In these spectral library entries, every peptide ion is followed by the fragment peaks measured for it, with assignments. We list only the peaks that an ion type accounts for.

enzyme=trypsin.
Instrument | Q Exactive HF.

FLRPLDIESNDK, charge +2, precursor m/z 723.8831
102.055 8 imm E
120.081 22 imm F
129.102 79 y1-H2O+
130.086 37 y1-NH3+
147.113 57 y1+
202.082 6 int SN
233.164 26 a2+
244.129 9 y2-H2O+
261.159 10 b2+
262.139 53 y2+
317.108 8 int SND
359.155 13 y3-NH3+
376.182 20 y3+
400.234 6 b3-NH3+
417.260 41 b3+
446.191 10 y4-NH3+
463.214 50 y4+
492.780 6 b8++
592.255 12 y5+
593.807 7 y10++
627.396 7 b5+
705.339 32 y6+
714.874 16 prec-H2O++
715.372 34 prec-NH3++
742.423 100 b6+
820.364 6 y7+
855.506 30 b7+
956.550 17 a8+
984.548 65 b8+
1030.504 28 y9+
1043.586 11 a9+
1053.563 7 b9-H2O+
1071.582 19 b9+
1157.622 7 a10+
1169.581 6 y10-NH3+
1185.627 25 b10+
1300.653 42 b11+
Assignment confidence: very strong, 99%

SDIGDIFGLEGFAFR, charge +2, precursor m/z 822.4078
120.081 37 imm F
143.118 7 int IG-CO
171.112 7 int IG
175.119 20 y1+
203.066 5 b2+
286.140 34 int DIG
316.152 6 b3+
376.193 5 y3-NH3+
401.168 5 int DIGD
433.208 7 int GDIF
488.197 20 b5+
597.315 32 y5+
726.348 24 y6+
839.440 10 y7+
896.459 64 y8+
1043.532 100 y9+
1156.603 29 y10+
1271.625 5 y11+
1272.623 7 y11+ iso1
1328.648 28 y12+
Assignment confidence: very strong, 99%

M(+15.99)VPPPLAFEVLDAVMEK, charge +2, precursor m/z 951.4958
147.113 10 y1+
167.118 5 int PP-CO
183.149 8 int PL-CO
195.111 6 int PP
211.143 5 int PL
219.115 33 a2+
247.112 7 b2+
258.144 5 y2-H2O+
276.155 8 y2+
407.196 9 y3+
731.378 18 y13++
779.911 100 y14++
828.436 94 y15++
851.454 5 b8-H2O+
904.471 9 y8+
1033.524 7 y9+
1079.563 9 b10-H2O+
1180.577 8 y10+
1251.625 9 y11+
1461.774 29 y13+
1655.846 18 y15+
Assignment confidence: very strong, 99%